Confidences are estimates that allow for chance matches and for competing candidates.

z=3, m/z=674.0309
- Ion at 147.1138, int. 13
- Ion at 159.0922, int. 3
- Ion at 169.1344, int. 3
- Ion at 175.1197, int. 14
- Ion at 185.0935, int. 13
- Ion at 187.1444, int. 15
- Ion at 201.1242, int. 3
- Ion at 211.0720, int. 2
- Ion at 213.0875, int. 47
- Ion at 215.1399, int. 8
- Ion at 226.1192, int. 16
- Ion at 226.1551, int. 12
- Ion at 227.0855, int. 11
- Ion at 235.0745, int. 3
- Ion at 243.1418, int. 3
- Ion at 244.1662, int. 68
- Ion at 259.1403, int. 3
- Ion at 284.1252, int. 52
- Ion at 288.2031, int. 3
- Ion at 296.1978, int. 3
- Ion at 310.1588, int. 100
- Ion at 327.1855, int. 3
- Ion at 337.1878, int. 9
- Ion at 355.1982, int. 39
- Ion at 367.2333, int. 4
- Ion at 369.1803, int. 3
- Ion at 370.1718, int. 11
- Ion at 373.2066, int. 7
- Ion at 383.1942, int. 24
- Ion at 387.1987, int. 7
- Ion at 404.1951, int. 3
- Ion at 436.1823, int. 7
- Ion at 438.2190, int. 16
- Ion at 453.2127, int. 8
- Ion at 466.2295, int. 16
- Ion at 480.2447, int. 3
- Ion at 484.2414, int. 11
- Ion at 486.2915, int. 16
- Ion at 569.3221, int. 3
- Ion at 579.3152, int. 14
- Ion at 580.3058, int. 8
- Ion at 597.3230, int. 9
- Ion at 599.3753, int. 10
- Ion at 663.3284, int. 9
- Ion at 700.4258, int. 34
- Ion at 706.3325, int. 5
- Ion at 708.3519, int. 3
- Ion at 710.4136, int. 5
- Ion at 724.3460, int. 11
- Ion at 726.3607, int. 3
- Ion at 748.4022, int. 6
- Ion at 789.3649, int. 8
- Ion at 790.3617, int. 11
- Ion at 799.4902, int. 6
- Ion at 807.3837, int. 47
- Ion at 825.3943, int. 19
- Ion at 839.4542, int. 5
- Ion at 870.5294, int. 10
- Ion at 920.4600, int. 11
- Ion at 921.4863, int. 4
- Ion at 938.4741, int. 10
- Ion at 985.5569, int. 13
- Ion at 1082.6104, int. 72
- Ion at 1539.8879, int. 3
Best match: SGPQK(bio)TLPDAVTIIEPK (fairly confident, 90%)
PTMs: biotinylation on K5; Elemental formula: C90H150N22O28S; Monoisotopic mass: 2019.0711 Da; Error: -0.1 ppm; Explained intensity: 67%; Bond coverage: 13 of 16; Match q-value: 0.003; From protein: 40S ribosomal protein S3 (SMACR_01921, A0A8S8ZF38); Observed mass: 2019.071 Da
Peaks accounted for:
- 147.11: y1
- 185.09: internal PD-28
- 187.14: internal TL-28
- 201.12: internal VT
- 213.09: internal PD
- 215.14: internal TL
- 226.12: internal PQ
- 226.16: y2-18
- 244.17: y2
- 284.13: internal PDA
- 355.20: y3-18
- 370.17: b4
- 373.21: y3
- 383.19: internal PDAV
- 404.20: b6-18^2
- 484.24: internal PDAVT
- 486.29: y4
- 597.32: internal PDAVTI
- 599.38: y5
- 700.43: y6
- 706.33: b5-18
- 724.35: b5
- 799.49: y7
- 807.38: b6-18
- 825.39: b6
- 870.53: y8
- 920.46: b7-18
- 938.47: b7
- 985.56: y9
- 1082.61: y10

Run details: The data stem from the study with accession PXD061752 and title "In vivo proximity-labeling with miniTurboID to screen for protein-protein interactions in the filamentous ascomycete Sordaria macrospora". Source species: Sordaria macrospora. Experimental condition: material: mycelium, biotin affinity-enriched proteins; medium: Biomalt maize medium. For digestion, trypsin was used. Note that the instrument was Q Exactive HF. Fragment m/z values are singly charged equivalents where a charge could be assigned, and as recorded otherwise.